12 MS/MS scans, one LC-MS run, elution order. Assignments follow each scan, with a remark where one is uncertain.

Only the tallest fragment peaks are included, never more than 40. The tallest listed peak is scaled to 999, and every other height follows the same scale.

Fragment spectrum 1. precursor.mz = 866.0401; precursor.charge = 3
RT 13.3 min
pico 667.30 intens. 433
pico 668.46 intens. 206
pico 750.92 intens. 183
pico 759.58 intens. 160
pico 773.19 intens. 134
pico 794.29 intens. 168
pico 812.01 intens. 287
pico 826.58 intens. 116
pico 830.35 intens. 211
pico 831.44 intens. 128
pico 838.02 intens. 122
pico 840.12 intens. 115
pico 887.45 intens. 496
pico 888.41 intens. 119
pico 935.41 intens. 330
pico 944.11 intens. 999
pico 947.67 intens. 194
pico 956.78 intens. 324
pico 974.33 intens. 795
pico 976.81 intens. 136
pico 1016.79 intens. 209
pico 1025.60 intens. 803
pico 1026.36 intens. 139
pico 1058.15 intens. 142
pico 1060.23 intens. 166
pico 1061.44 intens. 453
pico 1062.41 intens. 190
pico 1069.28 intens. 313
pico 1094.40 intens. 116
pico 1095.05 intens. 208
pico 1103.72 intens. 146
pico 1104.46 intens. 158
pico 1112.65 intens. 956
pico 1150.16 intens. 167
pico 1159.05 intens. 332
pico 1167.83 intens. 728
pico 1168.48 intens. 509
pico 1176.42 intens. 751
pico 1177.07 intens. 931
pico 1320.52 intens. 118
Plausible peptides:
  SR[Deamidated]QSSYGQHGSGSSQSSGYGQYGSR - low
  SRQ[Deamidated]SSYGQHGSGSSQSSGYGQYGSR - very low
  SRQSSYGQ[Deamidated]HGSGSSQSSGYGQYGSR - very low
  SRQSSYGQHGSGSSQ[Deamidated]SSGYGQYGSR - very low
Taxon: Homo sapiens; Observed mass: 2595.098 Da
Explained peaks for the first candidate: 667.30: y6, 668.46: y6 iso1, 812.01: b16++, 830.35: y7, 831.44: y7 iso1, 887.45: y8, 888.41: y8 iso1, 944.11: y19++, 974.33: y9, 1025.60: y20++, 1058.15: b21++, 1061.44: y10, 1062.41: y10 iso1, 1069.28: y21++, 1112.65: y22++, 1159.05: b23-H2O++, 1167.83: b23++, 1176.42: b11 or y23++, 1320.52: b13

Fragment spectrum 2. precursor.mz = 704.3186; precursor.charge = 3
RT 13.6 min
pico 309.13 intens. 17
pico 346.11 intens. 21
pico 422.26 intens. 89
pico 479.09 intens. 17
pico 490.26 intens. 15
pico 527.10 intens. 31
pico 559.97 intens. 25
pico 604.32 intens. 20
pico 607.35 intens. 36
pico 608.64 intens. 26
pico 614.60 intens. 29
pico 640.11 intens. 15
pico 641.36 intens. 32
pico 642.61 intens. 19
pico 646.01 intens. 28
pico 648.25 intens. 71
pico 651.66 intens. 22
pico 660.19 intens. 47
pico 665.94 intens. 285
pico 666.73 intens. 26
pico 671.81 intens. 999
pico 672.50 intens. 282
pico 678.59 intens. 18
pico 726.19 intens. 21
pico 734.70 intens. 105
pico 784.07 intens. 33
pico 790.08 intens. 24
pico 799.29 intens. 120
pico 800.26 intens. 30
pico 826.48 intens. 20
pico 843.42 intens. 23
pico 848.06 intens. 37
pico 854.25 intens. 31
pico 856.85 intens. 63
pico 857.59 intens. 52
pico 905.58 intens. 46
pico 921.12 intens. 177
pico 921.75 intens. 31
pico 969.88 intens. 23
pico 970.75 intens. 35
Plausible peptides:
  ATEDEGS[Phospho]EQKIPEATNRR - fairly high
Taxon: Homo sapiens; Observed mass: 2109.934 Da; Order not shown by the fragments: A1-T2, E5-I11, P12-R18
Explained peaks: 422.26: y7++, 671.81: parent-H3PO4+++, 734.70: b14-H3PO4++ or y13-H3PO4++, 799.29: y14-H3PO4++, 826.48: y7-NH3, 843.42: y7, 848.06: y14++, 905.58: y15++, 921.12: y16-H3PO4++, 969.88: y16++

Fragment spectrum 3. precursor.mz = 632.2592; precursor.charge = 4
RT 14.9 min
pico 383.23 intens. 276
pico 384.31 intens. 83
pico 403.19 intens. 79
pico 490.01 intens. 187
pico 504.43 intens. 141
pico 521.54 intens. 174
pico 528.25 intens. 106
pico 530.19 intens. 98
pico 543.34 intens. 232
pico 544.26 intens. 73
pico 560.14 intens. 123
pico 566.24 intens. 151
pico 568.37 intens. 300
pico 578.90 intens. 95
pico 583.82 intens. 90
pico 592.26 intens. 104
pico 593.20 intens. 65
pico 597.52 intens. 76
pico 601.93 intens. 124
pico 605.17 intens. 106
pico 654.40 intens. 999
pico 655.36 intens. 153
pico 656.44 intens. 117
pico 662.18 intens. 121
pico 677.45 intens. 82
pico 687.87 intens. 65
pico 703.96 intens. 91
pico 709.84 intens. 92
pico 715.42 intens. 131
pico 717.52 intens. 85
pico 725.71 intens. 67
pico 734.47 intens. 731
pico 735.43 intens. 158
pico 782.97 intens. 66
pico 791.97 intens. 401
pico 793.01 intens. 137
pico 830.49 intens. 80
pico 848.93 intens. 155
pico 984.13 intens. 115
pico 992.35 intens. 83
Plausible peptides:
  RLLC[Carbamidomethyl]N[Deamidated]GDNDC[Carbamidomethyl]GDQSDEANC[Carbamidomethyl]RR - fairly high
Taxon: Homo sapiens; Observed mass: 2525.008 Da; Order not shown by the fragments: R1-L3, N5-G6, G11-D12, S14-D15, E16-A17, N18-R21
Explained peaks: 383.23: b3, 384.31: b3 iso1, 403.19: y6++, 490.01: y12+++, 504.43: y8++, 530.19: b9++, 543.34: b4, 544.26: b4 iso1, 568.37: y9++, 605.17: y4, 654.40: y11++, 662.18: y17+++, 715.42: b6, 734.47: y12++, 782.97: y13-H2O++, 791.97: y13++, 830.49: b7, 848.93: y14++, 992.35: y17++

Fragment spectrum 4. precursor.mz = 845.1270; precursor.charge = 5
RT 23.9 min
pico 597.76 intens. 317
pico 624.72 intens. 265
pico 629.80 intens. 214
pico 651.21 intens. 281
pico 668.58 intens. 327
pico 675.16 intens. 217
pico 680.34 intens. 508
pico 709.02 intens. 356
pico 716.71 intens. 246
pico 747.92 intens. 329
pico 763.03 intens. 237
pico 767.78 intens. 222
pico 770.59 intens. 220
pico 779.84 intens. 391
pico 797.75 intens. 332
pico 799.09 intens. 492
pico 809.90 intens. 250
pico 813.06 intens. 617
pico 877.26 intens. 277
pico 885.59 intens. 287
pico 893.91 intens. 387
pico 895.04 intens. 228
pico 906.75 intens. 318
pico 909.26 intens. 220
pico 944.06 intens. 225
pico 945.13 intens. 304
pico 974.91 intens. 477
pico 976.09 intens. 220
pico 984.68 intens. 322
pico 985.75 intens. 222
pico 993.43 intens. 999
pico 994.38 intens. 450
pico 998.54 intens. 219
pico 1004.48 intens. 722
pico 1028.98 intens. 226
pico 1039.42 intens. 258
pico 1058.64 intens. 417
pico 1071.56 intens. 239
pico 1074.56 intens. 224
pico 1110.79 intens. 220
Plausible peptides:
  TLDHDRC[Carbamidomethyl]DQHTDC[Carbamidomethyl]YSC[Carbamidomethyl]TANTNDC[Carbamidomethyl]HWC[Carbamidomethyl]NDHC[Carbamidomethyl]VPR picked at isotope +1 - low
Observed mass: 4220.599 Da (M+1 peak)
Explained peaks: 651.21: y5-NH3, 747.92: b12++, 885.59: y13++, 909.26: b14++, 1039.42: y8-H2O, 1074.56: b17-H2O++

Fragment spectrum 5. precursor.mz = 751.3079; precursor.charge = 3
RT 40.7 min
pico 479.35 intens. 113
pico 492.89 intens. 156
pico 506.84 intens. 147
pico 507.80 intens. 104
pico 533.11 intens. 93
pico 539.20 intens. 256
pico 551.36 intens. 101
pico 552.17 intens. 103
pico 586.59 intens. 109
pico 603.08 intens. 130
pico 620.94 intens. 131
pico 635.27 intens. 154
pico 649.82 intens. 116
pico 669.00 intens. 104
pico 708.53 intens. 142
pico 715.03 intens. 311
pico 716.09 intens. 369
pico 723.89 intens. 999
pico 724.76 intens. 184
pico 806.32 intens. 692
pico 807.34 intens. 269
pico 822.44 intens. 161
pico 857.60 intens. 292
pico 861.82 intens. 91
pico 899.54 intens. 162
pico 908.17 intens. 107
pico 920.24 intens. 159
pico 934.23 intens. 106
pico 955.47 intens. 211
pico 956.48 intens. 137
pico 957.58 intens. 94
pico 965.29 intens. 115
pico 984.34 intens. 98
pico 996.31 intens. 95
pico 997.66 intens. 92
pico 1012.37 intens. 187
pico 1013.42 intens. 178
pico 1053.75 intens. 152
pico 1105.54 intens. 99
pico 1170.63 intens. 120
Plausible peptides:
  M[Dioxidation]HSMNGFM[Oxidation]YGNQPGLTMC[Carbamidomethyl]K - very low
  MHSM[Dioxidation]NGFM[Oxidation]YGNQPGLTMC[Carbamidomethyl]K - very low
  M[Oxidation]HSM[Dioxidation]NGFMYGNQPGLTMC[Carbamidomethyl]K - very low
Taxon: Homo sapiens; Observed mass: 2250.902 Da
Explained peaks for the first candidate: 492.89: b8++, 539.20: y4, 603.08: b10++, 635.27: y5-NH3 or y11++, 708.53: y12++, 715.03: b12-H2O++, 723.89: b12++, 806.32: y7, 807.34: y7 iso1, 857.60: b15++, 908.17: b16++, 984.34: b8, 1053.75: b18++, 1105.54: y10

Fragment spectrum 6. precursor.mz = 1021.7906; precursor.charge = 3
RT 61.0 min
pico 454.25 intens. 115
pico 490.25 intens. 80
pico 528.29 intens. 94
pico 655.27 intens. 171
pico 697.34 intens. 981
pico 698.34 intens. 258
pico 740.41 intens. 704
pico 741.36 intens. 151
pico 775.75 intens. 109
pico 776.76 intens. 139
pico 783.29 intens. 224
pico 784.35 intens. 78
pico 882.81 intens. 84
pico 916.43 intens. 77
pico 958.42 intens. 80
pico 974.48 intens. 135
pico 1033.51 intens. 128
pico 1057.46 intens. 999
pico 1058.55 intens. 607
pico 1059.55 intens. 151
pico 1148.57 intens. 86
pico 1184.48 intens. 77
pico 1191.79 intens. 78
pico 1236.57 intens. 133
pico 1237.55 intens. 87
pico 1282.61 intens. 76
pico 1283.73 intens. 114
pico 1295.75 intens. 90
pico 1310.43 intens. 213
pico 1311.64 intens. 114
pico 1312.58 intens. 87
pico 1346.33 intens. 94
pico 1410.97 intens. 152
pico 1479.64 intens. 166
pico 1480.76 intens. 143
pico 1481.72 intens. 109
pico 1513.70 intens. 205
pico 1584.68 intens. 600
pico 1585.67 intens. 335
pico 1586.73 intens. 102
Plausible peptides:
  KLYDYC[Carbamidomethyl]DVPQC[Carbamidomethyl]AAPSFDC[Trioxidation]GKPQVEPK - very low
Observed mass: 3062.350 Da
Explained peaks: 454.25: y4-H2O, 697.34: y6, 698.34: y6 iso1, 740.41: y13++, 775.75: y14++, 958.42: b7 or b16++, 1033.51: y9, 1057.46: b8, 1058.55: b8 iso1, 1148.57: y10, 1184.48: b20++, 1282.61: b10, 1346.33: b23++, 1479.64: y13, 1480.76: y13 iso1, 1513.70: b12, 1584.68: b13, 1585.67: b13 iso1

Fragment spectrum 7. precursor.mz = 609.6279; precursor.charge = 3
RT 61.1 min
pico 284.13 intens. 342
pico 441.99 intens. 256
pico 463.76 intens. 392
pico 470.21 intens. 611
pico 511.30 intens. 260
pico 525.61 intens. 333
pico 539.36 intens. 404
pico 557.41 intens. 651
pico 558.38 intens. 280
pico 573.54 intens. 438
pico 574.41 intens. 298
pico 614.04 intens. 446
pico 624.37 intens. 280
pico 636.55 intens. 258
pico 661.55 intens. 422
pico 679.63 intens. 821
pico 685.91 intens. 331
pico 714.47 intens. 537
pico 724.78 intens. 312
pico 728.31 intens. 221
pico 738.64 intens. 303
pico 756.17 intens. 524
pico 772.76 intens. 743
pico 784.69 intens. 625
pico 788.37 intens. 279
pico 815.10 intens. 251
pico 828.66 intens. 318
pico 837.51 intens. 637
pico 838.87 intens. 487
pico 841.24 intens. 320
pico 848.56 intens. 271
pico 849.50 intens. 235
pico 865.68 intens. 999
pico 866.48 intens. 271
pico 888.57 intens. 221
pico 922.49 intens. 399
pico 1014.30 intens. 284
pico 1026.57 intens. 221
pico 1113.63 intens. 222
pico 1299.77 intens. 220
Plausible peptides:
  PGEWMLSC[Carbamidomethyl]QNLNHLK - high
Taxon: Homo sapiens; Observed mass: 1825.862 Da; Peptide ends: one end was not made by the enzyme; Order not shown by the fragments: G2-E3, C8-Q9, N12-H13
Explained peaks: 284.13: b3, 470.21: b4, 511.30: y4, 557.41: y9++, 614.04: y10++, 624.37: y5, 679.63: y11++, 714.47: b6, 738.64: y6, 772.76: y12++, 784.69: b13++, 841.24: b14++, 865.68: y14++, 1026.57: y8, 1113.63: y9

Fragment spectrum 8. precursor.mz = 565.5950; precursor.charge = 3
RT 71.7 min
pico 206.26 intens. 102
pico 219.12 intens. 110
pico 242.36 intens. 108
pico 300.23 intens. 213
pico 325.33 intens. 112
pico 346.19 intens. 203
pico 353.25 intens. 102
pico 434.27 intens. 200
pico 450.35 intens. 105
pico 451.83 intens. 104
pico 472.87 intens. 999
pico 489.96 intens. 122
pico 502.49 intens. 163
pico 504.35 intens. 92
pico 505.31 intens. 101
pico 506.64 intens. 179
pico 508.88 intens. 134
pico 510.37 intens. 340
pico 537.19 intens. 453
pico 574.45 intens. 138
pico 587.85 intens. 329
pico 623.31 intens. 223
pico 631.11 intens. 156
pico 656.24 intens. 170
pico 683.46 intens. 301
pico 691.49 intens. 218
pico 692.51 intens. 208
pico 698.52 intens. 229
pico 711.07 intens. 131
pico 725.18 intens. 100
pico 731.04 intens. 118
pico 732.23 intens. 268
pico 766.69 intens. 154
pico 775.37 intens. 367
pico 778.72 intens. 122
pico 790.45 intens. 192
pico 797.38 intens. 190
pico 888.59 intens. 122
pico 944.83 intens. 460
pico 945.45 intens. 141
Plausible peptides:
  [Formyl]-DWHGVPGQVDAAMAGR - very low
Observed mass: 1693.763 Da
Explained peaks: 346.19: y7++, 434.27: y4, 505.31: y5, 537.19: y11++, 623.31: b5, 683.46: y14++, 691.49: y7, 732.23: b14++, 790.45: y8

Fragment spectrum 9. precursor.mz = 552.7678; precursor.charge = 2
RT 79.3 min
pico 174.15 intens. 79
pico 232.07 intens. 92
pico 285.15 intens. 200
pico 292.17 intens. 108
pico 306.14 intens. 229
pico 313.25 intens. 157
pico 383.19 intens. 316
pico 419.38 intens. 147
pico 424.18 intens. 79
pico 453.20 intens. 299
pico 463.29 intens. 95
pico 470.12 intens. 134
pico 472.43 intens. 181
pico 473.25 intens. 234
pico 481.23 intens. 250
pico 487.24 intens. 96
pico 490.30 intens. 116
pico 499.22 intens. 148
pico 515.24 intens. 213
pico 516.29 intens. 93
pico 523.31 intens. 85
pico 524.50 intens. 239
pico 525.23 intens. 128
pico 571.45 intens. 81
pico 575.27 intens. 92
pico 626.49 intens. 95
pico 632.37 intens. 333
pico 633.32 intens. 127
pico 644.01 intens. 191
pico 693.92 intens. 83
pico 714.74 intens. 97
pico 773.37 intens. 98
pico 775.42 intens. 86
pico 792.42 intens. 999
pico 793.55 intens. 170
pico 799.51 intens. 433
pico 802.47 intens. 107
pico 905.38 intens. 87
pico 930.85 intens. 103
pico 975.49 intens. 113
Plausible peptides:
  [Formyl]-GNLC[Carbamidomethyl]VNLMR - fairly high
Taxon: Homo sapiens; Observed mass: 1103.521 Da; Order not shown by the fragments: G1-N2, V5-N6, M8-R9
Explained peaks: 285.15: a3, 306.14: y2, 313.25: b3, 419.38: y3, 473.25: b4, 632.37: y5, 633.32: y5 iso1, 775.42: y6-NH3, 792.42: y6, 793.55: y6 iso1, 799.51: b7, 905.38: y7

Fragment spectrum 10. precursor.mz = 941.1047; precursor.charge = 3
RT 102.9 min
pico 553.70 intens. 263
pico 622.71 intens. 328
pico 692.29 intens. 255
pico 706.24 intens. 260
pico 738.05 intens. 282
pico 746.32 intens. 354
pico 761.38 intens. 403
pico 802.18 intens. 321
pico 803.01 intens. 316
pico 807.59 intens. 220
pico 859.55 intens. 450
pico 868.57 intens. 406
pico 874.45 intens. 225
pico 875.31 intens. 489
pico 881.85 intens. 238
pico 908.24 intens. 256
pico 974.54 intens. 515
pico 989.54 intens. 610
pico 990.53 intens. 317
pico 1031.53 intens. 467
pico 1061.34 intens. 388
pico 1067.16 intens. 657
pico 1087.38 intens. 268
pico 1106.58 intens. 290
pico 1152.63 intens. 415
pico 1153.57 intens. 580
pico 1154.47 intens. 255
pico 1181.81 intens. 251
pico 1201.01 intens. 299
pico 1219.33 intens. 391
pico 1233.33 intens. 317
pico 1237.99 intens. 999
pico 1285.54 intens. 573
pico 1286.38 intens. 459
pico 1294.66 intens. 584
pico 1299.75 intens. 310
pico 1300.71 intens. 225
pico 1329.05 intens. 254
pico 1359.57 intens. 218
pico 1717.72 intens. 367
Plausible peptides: unknown
Observed mass: 2820.292 Da

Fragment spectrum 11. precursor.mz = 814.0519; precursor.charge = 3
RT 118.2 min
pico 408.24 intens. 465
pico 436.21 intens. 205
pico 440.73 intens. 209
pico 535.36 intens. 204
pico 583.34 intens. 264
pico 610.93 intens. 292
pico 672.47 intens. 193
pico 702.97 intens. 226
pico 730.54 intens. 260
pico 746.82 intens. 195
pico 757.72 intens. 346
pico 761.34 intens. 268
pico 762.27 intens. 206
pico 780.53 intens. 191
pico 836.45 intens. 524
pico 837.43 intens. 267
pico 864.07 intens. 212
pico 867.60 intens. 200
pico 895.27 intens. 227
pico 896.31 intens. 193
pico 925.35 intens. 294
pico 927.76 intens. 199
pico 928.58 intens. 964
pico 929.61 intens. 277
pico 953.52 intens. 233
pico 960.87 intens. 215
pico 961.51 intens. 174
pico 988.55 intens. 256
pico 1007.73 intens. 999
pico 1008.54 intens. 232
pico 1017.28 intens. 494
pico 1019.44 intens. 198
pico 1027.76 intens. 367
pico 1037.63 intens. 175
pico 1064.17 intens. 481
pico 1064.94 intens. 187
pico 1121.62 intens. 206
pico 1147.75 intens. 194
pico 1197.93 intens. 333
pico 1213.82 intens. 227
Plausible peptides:
  [Formyl]-VSVLC[Carbamidomethyl]QENYLIQEGEEITC[Carbamidomethyl]K - very low
Observed mass: 2439.134 Da
Explained peaks: 408.24: y3, 761.34: y6-H2O, 836.45: y7, 837.43: y7 iso1, 927.76: y15++, 960.87: b16++, 1007.73: y16++, 1017.28: b17++, 1064.17: y17++, 1121.62: b9, 1147.75: b19++

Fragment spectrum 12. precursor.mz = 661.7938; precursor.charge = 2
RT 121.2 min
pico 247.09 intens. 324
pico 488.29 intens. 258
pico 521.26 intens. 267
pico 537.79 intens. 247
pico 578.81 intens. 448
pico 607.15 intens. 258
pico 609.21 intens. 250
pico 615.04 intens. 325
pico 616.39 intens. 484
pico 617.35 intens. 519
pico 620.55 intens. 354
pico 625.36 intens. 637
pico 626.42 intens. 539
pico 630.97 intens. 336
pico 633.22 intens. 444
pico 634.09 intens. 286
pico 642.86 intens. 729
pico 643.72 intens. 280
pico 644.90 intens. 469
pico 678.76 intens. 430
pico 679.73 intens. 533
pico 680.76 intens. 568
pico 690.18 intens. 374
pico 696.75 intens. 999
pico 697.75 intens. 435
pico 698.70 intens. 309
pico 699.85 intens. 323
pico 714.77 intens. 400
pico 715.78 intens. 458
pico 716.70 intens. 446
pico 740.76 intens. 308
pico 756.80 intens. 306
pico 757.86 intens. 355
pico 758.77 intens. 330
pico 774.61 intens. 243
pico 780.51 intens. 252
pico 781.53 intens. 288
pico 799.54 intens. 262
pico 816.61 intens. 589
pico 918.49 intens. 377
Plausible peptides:
  ESYYFDLTDGL - low
Observed mass: 1321.573 Da
Explained peaks: 633.22: y6, 690.18: b5, 780.51: y7, 918.49: b7

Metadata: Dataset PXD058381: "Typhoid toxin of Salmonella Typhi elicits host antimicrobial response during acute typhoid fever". The biological source of the sample is Homo sapiens. Plasma immunodepleted of 14 abundant proteins (MARS-14), acetone precipitated, S-Trap trypsin digestion; nanoLC (125 min gradient, C18) on Orbitrap Elite, label-free quantification with MaxQuant. The sample: material: blood plasma, immunodepleted of 14 abundant proteins. The digesting enzyme was trypsin. Acquisition details: instrument LTQ Orbitrap Elite, fragmentation CID. Low-resolution MS/MS; allow 0.5 m/z on fragment masses.